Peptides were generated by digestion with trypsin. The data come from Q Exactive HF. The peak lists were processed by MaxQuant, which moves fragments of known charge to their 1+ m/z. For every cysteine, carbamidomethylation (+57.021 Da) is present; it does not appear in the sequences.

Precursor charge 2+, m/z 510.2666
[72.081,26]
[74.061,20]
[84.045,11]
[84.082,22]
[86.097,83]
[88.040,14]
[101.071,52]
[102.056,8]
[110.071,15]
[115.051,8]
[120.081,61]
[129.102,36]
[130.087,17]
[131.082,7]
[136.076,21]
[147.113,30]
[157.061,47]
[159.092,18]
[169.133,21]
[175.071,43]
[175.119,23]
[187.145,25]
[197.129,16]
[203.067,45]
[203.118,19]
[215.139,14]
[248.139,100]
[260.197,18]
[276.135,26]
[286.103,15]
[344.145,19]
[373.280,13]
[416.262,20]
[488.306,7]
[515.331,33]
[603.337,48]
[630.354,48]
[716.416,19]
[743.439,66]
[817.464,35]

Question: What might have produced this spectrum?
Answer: SDTLDDLLK
Confidence: almost certain, 99%

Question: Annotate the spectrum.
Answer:
| m/z | ion |
|---|---|
| 74.061 | imm. T |
| 84.082 | imm. K-NH3 |
| 86.097 | imm. L/I |
| 88.040 | imm. D |
| 129.102 | y1-H2O |
| 130.087 | y1-NH3 |
| 147.113 | y1 |
| 175.071 | a2 |
| 203.067 | b2 |
| 260.197 | y2 |
| 286.103 | b3-H2O |
| 344.145 | int. LDD |
| 373.280 | y3 |
| 488.306 | y4 |
| 603.337 | y5 |
| 716.416 | y6 |
| 817.464 | y7 |